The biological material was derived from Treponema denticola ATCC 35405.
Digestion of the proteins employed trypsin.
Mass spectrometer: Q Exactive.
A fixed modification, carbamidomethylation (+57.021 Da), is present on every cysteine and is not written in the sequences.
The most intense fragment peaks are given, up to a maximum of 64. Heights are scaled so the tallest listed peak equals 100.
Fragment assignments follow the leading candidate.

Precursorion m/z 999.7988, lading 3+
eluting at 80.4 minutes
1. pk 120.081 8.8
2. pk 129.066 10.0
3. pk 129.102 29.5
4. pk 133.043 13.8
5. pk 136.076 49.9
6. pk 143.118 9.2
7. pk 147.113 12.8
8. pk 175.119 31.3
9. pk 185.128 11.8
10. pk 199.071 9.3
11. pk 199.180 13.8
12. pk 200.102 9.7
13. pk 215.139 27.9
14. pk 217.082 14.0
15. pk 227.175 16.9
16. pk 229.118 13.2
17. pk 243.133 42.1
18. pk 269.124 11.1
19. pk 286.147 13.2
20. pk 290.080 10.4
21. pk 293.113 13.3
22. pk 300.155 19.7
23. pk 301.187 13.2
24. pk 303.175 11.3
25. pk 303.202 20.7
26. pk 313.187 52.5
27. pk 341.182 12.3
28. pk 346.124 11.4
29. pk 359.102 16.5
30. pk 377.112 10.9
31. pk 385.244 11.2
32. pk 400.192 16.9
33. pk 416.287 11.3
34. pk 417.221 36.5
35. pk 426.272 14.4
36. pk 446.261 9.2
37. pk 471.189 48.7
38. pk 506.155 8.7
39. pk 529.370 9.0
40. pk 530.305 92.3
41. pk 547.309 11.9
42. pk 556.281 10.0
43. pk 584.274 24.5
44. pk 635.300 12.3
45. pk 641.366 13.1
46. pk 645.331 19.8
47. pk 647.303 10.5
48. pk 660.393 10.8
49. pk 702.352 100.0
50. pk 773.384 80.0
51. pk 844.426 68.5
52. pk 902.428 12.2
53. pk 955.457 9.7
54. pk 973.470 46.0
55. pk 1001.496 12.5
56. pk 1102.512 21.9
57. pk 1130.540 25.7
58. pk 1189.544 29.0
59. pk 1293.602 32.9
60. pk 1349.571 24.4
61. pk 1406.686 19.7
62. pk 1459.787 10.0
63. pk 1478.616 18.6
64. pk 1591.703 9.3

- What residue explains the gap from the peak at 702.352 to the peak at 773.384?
  A residue mass of 71.037, that of alanine (A), matches the observed gap of 71.032.

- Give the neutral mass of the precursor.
  2996.375 Da, which is the difference m/z − 1.00728 multiplied by 3.

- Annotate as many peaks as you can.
  175.119  y1 +R
303.175  y2 +Q
417.221  y3 +N
530.305  y4 +I
645.331  y5 +D
702.352  y6 +G
773.384  y7 +A
844.426  y8 +A
973.470  y9 +E
1102.512  y10 +E
1189.544  y11 +S
1349.571  y12 +C
1478.616  y13 +E
1591.703  y14 +I
243.133  b2 +LE
300.155  b3 +G
902.428  b8
1001.496  b9 +V
1130.540  b10 +E
1293.602  b11 +Y
647.303  b11++
1406.686  b12 +I
400.192  y3-NH3
955.457  y9-H2O
215.139  a2
129.066  int(AG)
199.071  int(SE-H2O)
199.180  int(II-CO)
200.102  int(AAG)
217.082  int(SE)
227.175  int(II)
229.118  int(ID)
290.080  int(EC)
293.113  int(EY)
346.124  int(SEE)
359.102  int(ECS-H2O)
377.112  int(ECS)
506.155  int(ECSE)
133.043  imm. C(cam)
136.076  imm. Y

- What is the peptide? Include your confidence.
  LEGIDMKDVEYIIECSEEAAGDINQR
Certainty: confident
Alternatives: -
Likely interfering peptide: LAQLLNADCLIILTAVEK, charge 2, m/z 999.57; its peaks: y1 147.113, b2 185.128, b3 313.187, b4 426.272, y4 446.261, y5 547.309, y6 660.393, y13 1459.787